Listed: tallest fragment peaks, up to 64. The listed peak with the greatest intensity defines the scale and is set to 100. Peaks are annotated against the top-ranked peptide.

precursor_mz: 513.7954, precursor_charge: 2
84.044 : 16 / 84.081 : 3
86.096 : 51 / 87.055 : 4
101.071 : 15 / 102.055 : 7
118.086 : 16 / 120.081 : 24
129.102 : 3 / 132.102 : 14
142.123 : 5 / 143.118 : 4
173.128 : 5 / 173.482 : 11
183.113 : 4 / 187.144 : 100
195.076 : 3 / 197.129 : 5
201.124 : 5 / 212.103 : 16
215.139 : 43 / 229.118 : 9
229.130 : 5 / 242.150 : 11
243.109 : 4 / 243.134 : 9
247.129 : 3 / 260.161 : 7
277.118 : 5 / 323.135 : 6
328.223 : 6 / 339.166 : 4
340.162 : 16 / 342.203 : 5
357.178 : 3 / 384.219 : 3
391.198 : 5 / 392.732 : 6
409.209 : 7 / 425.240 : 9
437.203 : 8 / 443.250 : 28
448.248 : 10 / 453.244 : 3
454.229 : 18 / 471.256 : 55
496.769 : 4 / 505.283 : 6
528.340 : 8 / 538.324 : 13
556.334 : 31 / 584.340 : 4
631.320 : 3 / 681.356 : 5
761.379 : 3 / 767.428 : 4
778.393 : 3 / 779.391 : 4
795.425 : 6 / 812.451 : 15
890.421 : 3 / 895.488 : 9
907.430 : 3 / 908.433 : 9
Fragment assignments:
132.102	y1 +L
260.161	y2 +Q
471.256	y4 +PN
584.340	y5 +I
812.451	y7 +LD
215.139	b2 +TI
328.223	b3 +L
443.250	b4 +D
556.334	b5 +I
767.428	b7 +PN
895.488	b8 +Q
242.150	y2-H2O
243.134	y2-NH3
357.178	y3-NH3
453.244	y4-H2O
454.229	y4-NH3
681.356	y6-H2O
795.425	y7-NH3
197.129	b2-H2O
425.240	b4-H2O
538.324	b5-H2O
187.144	a2
528.340	a5
505.283	precursor-NH3++
201.124	LD-CO internal
212.103	PN internal
229.118	LD internal
243.109	NQ internal
340.162	PNQ internal
342.203	ILD internal
84.044	imm Q-NH3
86.096	imm L/I
87.055	imm N
101.071	imm Q
Interpretation: TILDIPNQL (confidence 0.99)
Mods: none; Molecular formula: C46H79N11O15; Mass error: +0.5 ppm; Share of listed intensity explained: 76%; Bonds covered: 6 of 8; From protein: Helicase MOV-10 (MOV10, Q9HCE1); Location: 737-745; Taxon: Homo sapiens

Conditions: organism=Homo sapiens. The sample: run type: fraction series; strain: SK-N-MC expressing HLA-A*02:01; material: cells; health: Ewing sarcoma; treatment: interferon gamma; dose: 100 IU/mL; time: 24 h; extract: HLA class I peptides (bb7.2 immunoprecipitation); fraction: 6. Protease: none. Measured on Orbitrap Fusion (HCD).